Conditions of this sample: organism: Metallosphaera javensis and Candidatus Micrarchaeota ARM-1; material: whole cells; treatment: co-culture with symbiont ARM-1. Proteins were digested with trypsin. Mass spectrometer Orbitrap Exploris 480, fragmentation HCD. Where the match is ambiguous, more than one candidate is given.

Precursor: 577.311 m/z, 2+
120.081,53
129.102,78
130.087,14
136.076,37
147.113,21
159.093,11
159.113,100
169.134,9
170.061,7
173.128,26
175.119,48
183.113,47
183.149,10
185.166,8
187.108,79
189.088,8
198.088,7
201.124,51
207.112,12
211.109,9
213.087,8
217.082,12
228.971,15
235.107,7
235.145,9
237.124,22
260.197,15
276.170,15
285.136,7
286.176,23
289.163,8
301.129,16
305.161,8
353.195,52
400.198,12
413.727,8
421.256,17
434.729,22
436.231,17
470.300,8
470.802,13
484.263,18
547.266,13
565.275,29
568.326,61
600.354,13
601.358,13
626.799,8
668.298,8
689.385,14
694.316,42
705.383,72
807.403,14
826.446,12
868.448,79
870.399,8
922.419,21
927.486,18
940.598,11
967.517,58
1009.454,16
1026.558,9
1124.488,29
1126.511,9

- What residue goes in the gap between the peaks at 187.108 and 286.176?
  gap=99.068; residue=valine (V); residue mass=99.068

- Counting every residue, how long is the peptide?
  9 residues.

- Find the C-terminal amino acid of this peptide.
  R = arginine.

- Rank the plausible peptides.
  1. SVVYHFVFR (confidence 99%)

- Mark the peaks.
  175.119 y1; 421.256 y3; 568.326 y4; 705.383 y5; 353.195 y5++; 868.448 y6; 434.729 y6++; 967.517 y7; 484.263 y7++; 187.108 b2; 286.176 b3; 305.161 y2-NH3; 159.113 a2; 285.136 internal HF; 301.129 internal YH; 400.198 internal VYH; 547.266 internal VYHF; 120.081 imm(F); 136.076 imm(Y)

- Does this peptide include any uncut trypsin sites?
  Count: 0.